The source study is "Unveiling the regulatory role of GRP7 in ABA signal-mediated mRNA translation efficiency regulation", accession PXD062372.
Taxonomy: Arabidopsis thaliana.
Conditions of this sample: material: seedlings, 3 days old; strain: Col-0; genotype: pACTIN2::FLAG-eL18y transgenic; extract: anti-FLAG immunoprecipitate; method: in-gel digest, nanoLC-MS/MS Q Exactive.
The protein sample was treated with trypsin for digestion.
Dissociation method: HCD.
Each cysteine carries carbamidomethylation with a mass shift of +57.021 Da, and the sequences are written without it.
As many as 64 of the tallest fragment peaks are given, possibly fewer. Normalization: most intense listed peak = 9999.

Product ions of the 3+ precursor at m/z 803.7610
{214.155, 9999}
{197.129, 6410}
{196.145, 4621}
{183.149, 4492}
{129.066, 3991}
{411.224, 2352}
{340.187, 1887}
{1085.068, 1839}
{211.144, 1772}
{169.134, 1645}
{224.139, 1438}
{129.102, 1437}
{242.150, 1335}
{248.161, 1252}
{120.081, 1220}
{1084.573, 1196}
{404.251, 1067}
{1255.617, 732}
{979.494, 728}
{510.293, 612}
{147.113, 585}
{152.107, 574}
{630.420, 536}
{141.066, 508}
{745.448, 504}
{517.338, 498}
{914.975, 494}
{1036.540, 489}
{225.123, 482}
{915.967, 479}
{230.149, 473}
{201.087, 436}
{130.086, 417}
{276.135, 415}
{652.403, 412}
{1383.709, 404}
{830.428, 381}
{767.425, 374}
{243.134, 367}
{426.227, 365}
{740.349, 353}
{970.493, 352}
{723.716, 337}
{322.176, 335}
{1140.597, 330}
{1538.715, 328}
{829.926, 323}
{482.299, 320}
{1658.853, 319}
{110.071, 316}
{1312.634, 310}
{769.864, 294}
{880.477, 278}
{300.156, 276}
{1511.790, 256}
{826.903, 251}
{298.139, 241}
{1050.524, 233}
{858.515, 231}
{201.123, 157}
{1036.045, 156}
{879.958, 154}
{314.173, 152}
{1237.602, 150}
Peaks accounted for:
y_1 +K: 147.11
y_2 +T: 248.16
y_4 +GV: 404.25
y_5 +I: 517.34
y_6 +I: 630.42
y_7 +D: 745.45
y_8 +I: 858.52
y_10 +E[Cation:Na]M: 1140.60
y_11 +D: 1255.62
y_12 +K: 1383.71
y_13 +Q: 1511.79
y_14 +F: 1658.85
y_14++: 829.93
y_16++ +AV: 914.98
y_17++ +E: 979.49
y_18++ +I: 1036.05
y_19++ +P: 1084.57
b_2 +QI: 242.15
y_1-H2O: 129.10
y_1-NH3: 130.09
y_2-H2O: 230.15
y_11-H2O: 1237.60
y_17-H2O++: 970.49
b_2-H2O: 224.14
b_2-NH3: 225.12
b_3-NH3: 322.18
b_8-H2O: 880.48
a_2: 214.16
internal-EAV: 300.16
internal-IEA: 314.17
internal-PIE: 340.19
internal-PIEA: 411.22
internal-PIEAV: 510.29
immonium F: 120.08
y_14++ 13C: 830.43
y_19++ 13C: 1085.07
Best hit: QIPIEAVFQKDEMIDIIGVTK plus a sodium ion in place of a proton (+21.982 Da), site not determined - probable